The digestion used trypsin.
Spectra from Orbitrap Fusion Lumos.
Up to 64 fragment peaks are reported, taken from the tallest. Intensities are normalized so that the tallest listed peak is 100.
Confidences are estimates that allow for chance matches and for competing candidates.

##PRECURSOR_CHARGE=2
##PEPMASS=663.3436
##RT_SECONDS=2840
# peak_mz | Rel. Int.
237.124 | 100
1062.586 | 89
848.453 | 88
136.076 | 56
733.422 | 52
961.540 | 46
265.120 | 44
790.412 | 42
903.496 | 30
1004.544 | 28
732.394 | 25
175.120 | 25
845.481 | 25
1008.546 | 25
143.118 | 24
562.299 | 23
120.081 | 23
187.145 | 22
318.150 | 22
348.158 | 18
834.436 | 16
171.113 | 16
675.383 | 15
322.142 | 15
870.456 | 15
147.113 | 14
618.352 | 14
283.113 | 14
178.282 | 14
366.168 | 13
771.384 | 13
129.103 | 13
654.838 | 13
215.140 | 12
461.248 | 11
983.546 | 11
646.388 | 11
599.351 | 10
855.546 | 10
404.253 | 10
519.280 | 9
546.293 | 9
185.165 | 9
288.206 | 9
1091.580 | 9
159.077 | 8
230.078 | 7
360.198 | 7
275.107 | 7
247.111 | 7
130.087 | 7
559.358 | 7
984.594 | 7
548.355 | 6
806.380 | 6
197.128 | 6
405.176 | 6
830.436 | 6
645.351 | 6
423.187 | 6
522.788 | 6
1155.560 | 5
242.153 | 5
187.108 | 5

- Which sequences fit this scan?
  {"AVM[Oxidation]YLNVDSAVK": 0.99}

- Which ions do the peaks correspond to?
  147.11: y1 +K; 404.25: y4 +SAV; 519.28: y5 +D; 618.35: y6 +V; 732.39: y7 +N; 845.48: y8 +L; 1008.55: y9 +Y; 1155.56: y10 +M[Oxidation]; 171.11: b2 +AV; 318.15: b3 +M[Oxidation]; 129.10: y1-H2O; 130.09: y1-NH3; 1091.58: y10-CH4SO; 143.12: a2; 654.84: precursor-NH3^2+; 136.08: Y immonium

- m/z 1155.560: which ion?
  What appears at m/z 1155.560 is y10, namely the last 10 residues (MYLNVDSAVK), charge 1+.

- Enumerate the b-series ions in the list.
  b2 and b3.

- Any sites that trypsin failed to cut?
  Count: 0.